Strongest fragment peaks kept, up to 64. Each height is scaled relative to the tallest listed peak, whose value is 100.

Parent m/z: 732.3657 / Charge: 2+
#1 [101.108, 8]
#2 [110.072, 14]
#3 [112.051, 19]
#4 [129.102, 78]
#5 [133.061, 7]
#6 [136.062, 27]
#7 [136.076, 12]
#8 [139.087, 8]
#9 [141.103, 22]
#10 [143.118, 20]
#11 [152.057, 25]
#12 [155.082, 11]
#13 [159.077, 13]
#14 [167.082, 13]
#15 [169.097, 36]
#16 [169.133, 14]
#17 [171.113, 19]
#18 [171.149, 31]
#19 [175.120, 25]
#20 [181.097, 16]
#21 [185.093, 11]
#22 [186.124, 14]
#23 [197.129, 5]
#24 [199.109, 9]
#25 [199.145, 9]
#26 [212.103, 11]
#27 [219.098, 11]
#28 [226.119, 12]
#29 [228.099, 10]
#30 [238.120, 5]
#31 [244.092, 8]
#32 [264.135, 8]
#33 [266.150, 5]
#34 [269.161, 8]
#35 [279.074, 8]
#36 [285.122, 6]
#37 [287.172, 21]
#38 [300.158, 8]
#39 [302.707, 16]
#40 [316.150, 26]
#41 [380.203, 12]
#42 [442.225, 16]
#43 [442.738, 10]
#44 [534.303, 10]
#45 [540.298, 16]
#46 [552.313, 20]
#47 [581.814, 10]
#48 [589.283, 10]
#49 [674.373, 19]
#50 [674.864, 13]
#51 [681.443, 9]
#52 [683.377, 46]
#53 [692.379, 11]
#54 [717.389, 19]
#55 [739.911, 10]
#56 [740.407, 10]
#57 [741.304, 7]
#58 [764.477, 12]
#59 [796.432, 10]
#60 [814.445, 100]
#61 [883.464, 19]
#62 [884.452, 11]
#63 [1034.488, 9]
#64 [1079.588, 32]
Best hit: KGTPVS(+79.97)PPLSSTGR
Match probability: 0.90
Other contenders: none close
Chemical formula: C59H103N18O23P; Precursor error: -0.9 ppm; Protein: BZIP domain-containing protein (NCU03905, F5HEL0); Position in protein: 265-278; Organism: Neurospora crassa; Precursor neutral mass: 1462.717 Da
Peak labels: 175.120 (y1); 717.389 (y7); 814.445 (y8); 589.283 (y11++); 186.124 (b2); 287.172 (b3); 796.432 (y8-H2O); 883.464 (y9-H3PO4); 1079.588 (y11-H3PO4); 540.298 (y11-H3PO4++); 169.097 (b2-NH3); 269.161 (b3-H2O); 552.313 (b6-H3PO4); 101.108 (a1); 683.377 (precursor-H3PO4++)

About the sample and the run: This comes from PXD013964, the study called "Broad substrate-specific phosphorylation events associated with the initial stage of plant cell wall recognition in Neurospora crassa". The sample was taken from Neurospora crassa. Conditions of this sample: strain: FGSC 2489; genotype: wild type; medium: Vogel's salts, pre-grown on 2% sucrose; treatment: glucomannodextrins; dose: 2 mM; time: 2 minute; extract: IMAC phosphopeptide enrichment. Cleavage enzyme: trypsin. Source instrument: Q Exactive.